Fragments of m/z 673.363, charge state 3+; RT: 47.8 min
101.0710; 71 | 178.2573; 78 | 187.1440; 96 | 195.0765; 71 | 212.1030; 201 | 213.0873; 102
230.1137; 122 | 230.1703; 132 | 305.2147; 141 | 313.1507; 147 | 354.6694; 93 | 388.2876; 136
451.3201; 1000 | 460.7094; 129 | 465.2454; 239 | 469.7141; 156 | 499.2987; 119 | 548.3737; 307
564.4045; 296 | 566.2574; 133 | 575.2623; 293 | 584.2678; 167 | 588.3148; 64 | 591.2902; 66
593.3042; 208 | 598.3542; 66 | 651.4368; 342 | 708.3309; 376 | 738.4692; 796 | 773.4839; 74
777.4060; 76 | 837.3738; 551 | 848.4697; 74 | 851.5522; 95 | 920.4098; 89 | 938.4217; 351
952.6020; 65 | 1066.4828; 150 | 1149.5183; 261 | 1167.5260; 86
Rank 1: (+304.21)-C(+57.02)QDETQTISSLK(+304.21)
Confidence: very high
Also possible: none found
Modifications: a TMTpro tag on the N-terminus, carbamidomethylation on C1 and a TMTpro tag on K12 | Formula: C72[13C]14H146N18[15N]4O30S | Monoisotopic mass: 2017.0647 Da | Share of listed intensity explained: 68% | Bonds covered: 11 of 11 | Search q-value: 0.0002 | From protein: Epidermal growth factor receptor substrate 15-like 1 (Eps15l1, Q60902) | Residues whose order the peaks leave open: none
Matched peaks:
451.32  y1
738.47  y4
837.37  b4
708.33  b3
938.42  b5
651.44  y3
564.40  y2
1149.52  b7-H2O
465.25  b1
593.30  b2
212.10  internal TQ-H2O
1066.48  b6
305.21  cleaved tag
230.11  internal TQ
851.55  y5
920.41  b5-H2O
1167.53  b7
101.07  Imm-Q
952.60  y6

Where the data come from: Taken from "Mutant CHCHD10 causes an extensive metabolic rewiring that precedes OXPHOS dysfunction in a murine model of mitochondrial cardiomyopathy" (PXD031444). organism=Mus musculus. enzyme=trypsin. Fragmentation by HCD; spectra measured on Orbitrap Fusion Lumos.